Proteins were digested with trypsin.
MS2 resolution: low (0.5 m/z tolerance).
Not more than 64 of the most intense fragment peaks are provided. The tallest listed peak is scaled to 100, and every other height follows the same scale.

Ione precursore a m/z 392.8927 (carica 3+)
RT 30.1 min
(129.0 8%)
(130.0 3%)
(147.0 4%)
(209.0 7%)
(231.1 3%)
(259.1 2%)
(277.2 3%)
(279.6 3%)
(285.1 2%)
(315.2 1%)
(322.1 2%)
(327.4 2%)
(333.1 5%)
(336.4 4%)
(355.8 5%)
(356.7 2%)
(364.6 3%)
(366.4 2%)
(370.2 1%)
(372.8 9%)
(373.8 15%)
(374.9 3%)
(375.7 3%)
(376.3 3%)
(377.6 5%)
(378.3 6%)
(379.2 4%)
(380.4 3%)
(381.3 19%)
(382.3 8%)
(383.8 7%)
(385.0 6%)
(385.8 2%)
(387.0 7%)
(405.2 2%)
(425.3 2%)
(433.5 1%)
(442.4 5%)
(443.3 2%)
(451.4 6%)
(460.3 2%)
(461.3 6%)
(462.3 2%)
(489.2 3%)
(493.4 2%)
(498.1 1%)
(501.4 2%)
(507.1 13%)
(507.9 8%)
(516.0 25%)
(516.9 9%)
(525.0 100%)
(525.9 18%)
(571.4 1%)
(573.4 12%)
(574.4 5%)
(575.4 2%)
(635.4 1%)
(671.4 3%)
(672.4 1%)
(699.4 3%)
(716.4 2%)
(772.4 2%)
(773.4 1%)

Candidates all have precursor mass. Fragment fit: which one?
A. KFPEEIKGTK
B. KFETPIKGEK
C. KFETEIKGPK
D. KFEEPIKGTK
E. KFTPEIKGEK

Option B, KFETPIKGEK. The b and y ions that match come to 6 for A, 14 for B, 11 for C, 10 for D and 10 for E.

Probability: 0.99
Fragment assignments:
147.0	y1
333.1	y3
336.4	y6^2
405.2	b3
461.3	y4
462.3	y4+i
489.2	b4-NH3
507.1	b9-H2O^2 or b9-NH3^2
516.0	b9^2 or y9-H2O^2
525.0	y9^2
671.4	y6
672.4	y6+i
716.4	b6